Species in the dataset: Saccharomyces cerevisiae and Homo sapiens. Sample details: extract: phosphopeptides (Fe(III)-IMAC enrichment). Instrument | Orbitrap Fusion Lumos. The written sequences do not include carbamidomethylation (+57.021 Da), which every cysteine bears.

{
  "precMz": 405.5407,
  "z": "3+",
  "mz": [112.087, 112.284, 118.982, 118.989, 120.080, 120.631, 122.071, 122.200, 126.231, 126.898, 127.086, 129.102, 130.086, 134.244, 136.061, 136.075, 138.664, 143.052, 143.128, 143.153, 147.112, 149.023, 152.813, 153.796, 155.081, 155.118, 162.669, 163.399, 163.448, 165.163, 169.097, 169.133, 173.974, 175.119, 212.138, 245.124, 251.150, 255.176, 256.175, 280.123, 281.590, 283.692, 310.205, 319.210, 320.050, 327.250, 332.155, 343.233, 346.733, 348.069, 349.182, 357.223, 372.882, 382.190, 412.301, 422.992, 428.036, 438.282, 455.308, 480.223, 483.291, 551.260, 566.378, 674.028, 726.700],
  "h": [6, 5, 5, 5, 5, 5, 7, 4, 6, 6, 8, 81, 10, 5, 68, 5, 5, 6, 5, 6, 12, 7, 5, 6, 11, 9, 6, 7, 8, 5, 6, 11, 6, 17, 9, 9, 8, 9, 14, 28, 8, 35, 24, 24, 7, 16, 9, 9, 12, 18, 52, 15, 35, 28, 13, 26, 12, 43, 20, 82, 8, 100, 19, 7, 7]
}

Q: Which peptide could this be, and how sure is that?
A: RVVT[Phospho]KAMSSR
Assignment confidence: 0.99

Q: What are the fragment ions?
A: {"y1": 175.119, "y3": 349.182, "y4": 480.223, "y5": 551.260, "b2": 256.175, "y2-NH3": 245.124, "y3-NH3": 332.155, "b2-NH3²⁺": 120.080, "b4-H3PO4": 438.282, "b5-H3PO4": 566.378, "b5-H3PO4²⁺": 283.692, "b6-H3PO4²⁺": 319.210, "a3": 327.250, "precursor-H3PO4³⁺": 372.882, "imm. R-NH3": 112.087}

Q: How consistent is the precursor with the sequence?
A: Against the calculated m/z of 405.5407, the error is 0.0 ppm.

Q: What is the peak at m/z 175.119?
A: That's y1 at m/z 175.119, in other words the last residue (R), charge 1+.

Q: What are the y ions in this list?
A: y1, y3, y4 and y5.